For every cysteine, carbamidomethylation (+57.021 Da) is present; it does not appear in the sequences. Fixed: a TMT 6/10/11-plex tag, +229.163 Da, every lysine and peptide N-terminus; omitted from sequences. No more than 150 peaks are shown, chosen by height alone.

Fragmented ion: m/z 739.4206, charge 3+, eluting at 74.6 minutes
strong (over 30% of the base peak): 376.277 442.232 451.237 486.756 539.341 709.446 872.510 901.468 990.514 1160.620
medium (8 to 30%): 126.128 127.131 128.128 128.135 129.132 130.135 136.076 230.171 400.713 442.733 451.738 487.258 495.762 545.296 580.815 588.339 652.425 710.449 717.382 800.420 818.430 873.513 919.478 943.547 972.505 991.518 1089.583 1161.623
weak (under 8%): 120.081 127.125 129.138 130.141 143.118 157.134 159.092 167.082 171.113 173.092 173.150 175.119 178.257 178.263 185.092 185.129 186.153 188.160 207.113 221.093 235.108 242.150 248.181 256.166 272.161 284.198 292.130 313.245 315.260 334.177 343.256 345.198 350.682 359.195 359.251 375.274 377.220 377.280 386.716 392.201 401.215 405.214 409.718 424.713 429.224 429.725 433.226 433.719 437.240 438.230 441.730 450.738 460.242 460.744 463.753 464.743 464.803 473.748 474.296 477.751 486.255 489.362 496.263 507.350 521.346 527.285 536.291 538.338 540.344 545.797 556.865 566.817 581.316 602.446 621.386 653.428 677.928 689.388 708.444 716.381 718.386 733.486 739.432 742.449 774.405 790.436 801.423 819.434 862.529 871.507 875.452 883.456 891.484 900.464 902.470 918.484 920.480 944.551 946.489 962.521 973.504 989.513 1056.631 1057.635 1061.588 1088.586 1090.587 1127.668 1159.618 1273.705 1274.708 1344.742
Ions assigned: tag reporter 126.128, tag reporter 127.125, tag reporter 127.131, tag reporter 128.128, tag reporter 128.135, tag reporter 129.132, tag reporter 129.138, tag reporter 130.135, tag reporter 130.141, imm Y 136.076, int(AV-CO) 143.118, int(AL-CO) 157.134, int(AV) 171.113, int(TA) 173.092, int(AL) 185.129, int(AY-CO) 207.113, int(YG) 221.093, tag ion 230.171, int(AY) 235.108, int(AVA) 242.150, int(ALA) 256.166, int(TAV) 272.161, int(VAL) 284.198, int(AYG) 292.130, a1 315.260, int(YGI) 334.177, b1 343.256, y1-NH3 359.251, y1 376.277, y1+i 377.280, int(LAYG) 405.214, b2 474.296, y2 539.341, y2+i 540.344, b3 588.339, y3 652.425, y3+i 653.428, a4 689.388, y4 709.446, y4+i 710.449, b4 717.382, b4+i 718.386, a5 790.436, b5-H2O 800.420, b5-H2O+i 801.423, b5 818.430, b5+i 819.434, y5 872.510, y5+i 873.513, a6 891.484, b6-H2O 901.468, b6-H2O+i 902.470, b6 919.478, b6+i 920.480, y6 943.547, y6+i 944.551, a7 962.521, b7-H2O 972.505, b7-H2O+i 973.504, b7 990.514, b7+i 991.518, y7 1056.631, y7+i 1057.635, a8 1061.588, b8 1089.583, b8+i 1090.587, y8 1127.668, b9 1160.620, b9+i 1161.623, b10 1273.705, b10+i 1274.708, b11 1344.742
Plausible peptides:
* LMNETTAVALAYGIYK - 99%
Modified residues: only the fixed ones; Calculated monoisotopic mass: 2215.2328 Da; Error: +3.2 ppm; Intensity explained: 65%; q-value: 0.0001; Order taken from the database: none

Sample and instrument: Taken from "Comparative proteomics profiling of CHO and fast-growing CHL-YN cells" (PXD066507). Species of origin: Cricetulus griseus. Recorded for this sample: tmt channels: CHO-K1-IgG cells, CHL-YN-IgG cells, lung tissue (triplicates); fraction: 24. The peptides come from proteins digested with trypsin. Instrument: Orbitrap Fusion Lumos (fragmentation by HCD).